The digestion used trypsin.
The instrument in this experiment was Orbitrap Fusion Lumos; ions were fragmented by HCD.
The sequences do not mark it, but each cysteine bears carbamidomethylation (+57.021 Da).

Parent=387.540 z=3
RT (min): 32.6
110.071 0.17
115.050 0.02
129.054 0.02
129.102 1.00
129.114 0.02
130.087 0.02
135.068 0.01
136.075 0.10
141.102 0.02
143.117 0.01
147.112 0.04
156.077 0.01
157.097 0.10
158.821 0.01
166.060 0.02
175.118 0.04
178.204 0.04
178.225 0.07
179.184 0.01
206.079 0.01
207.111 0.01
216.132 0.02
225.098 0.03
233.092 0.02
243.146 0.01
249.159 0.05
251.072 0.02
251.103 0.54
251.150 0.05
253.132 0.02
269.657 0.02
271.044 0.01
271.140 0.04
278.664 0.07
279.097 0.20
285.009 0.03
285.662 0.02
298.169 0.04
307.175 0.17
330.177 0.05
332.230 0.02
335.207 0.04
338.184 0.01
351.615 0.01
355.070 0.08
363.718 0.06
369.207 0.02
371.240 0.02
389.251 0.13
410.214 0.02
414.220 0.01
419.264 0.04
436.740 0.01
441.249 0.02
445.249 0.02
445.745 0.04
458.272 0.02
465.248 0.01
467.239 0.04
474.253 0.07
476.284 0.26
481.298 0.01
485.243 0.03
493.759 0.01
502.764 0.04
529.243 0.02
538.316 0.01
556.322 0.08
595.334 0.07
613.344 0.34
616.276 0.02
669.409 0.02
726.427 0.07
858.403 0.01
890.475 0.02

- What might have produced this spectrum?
  GVDYIHSK(+114.04)K (99%)

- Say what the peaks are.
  [(110.071, "imm. H"), (129.102, "a2+"), (130.087, "y1-NH3+"), (136.075, "imm. Y"), (147.112, "y1+"), (157.097, "b2+"), (225.098, "internal HS"), (251.103, "internal DY-CO"), (251.150, "internal IH"), (279.097, "internal DY"), (298.169, "y4-H2O++"), (307.175, "y4++"), (330.177, "internal SK(+114.04)"), (338.184, "internal IHS"), (363.718, "y5++"), (371.240, "y2-H2O+"), (389.251, "y2+"), (436.740, "y6-NH3++"), (445.249, "y6++"), (458.272, "y3-H2O+"), (467.239, "internal HSK(+114.04)"), (476.284, "y3+"), (493.759, "y7-H2O++"), (502.764, "y7++"), (529.243, "internal DYIH"), (595.334, "y4-H2O+"), (613.344, "y4+"), (726.427, "y5+")]

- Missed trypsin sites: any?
  Missed cleavages: none.

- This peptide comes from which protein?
  Interferon-induced, double-stranded RNA-activated protein kinase (EIF2AK2, P19525), residues 401 to 409.

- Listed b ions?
  b2.